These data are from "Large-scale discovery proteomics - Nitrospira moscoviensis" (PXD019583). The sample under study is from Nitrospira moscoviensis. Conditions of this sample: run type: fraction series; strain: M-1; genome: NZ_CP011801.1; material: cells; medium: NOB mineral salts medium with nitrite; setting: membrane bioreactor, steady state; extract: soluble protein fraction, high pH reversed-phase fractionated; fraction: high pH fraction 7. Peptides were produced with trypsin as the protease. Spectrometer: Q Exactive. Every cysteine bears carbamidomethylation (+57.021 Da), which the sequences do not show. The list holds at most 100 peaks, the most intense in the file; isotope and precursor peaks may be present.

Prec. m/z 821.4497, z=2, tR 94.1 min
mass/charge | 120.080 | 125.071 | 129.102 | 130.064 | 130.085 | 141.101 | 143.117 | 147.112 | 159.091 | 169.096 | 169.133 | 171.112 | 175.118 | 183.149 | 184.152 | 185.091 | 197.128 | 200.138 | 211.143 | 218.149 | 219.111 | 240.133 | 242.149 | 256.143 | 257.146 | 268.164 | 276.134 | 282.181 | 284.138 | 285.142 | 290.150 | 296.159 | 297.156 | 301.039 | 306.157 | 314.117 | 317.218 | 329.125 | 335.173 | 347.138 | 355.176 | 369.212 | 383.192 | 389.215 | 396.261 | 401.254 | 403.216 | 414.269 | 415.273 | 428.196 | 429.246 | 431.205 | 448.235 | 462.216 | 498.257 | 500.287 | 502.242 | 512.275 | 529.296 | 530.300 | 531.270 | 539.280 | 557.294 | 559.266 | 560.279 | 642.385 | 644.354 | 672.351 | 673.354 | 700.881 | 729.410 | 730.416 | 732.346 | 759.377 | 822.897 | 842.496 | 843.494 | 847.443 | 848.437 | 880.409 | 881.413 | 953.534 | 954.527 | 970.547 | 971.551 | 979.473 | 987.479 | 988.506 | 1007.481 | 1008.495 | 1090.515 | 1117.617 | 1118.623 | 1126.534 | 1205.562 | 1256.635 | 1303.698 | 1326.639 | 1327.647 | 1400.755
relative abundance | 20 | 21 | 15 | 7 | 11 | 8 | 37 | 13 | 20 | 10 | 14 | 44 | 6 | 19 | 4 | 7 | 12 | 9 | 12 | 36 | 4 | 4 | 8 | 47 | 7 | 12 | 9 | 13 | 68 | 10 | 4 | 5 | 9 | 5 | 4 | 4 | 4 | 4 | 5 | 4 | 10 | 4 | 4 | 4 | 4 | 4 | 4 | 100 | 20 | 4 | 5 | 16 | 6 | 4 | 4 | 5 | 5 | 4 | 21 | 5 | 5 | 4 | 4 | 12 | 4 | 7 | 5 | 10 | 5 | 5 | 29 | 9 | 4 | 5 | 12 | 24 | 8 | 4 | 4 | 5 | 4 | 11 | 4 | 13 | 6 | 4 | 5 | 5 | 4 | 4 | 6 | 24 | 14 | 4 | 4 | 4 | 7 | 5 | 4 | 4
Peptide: AVAPWFQLSIDPVAK (99%)
Precursor error: -4.7 ppm
Matched intensity: 74%
From protein: Putative Nitrite oxidoreductase, membrane subunit (NITMOv2_3617, A0A0K2GGP7)
Precursor neutral mass: 1640.885 Da
What each peak is: 120.080 = imm(F), 129.102 = y1-H2O, 130.085 = y1-NH3, 141.101 = int. AP-CO, 143.117 = a2, 147.112 = y1, 159.091 = imm(W), 169.096 = int. AP, 169.133 = int. PV-CO, 171.112 = b2, 197.128 = int. PV, 200.138 = y2-H2O, 218.149 = y2, 242.149 = b3, 256.143 = int. PW-CO, 257.146 = int. PW-CO isotope, 268.164 = int. VAP, 276.134 = int. FQ, 284.138 = int. PW, 285.142 = int. PW isotope, 317.218 = y3, 355.176 = int. APW, 383.192 = int. DPVA, 389.215 = int. FQL, 396.261 = y4-H2O, 414.269 = y4, 415.273 = y4 isotope, 431.205 = int. PWF, 502.242 = int. APWF, 512.275 = y5-NH3, 529.296 = y5, 530.300 = y5 isotope, 559.266 = int. PWFQ, 642.385 = y6, 644.354 = a6, 672.351 = b6, 673.354 = b6 isotope, 700.881 = y12++, 729.410 = y7, 730.416 = y7 isotope, 759.377 = int. PWFQLS, 842.496 = y8, 843.494 = y8 isotope, 953.534 = y9-NH3, 970.547 = y9, 971.551 = y9 isotope, 1117.617 = y10, 1118.623 = y10 isotope, 1303.698 = y11, 1400.755 = y12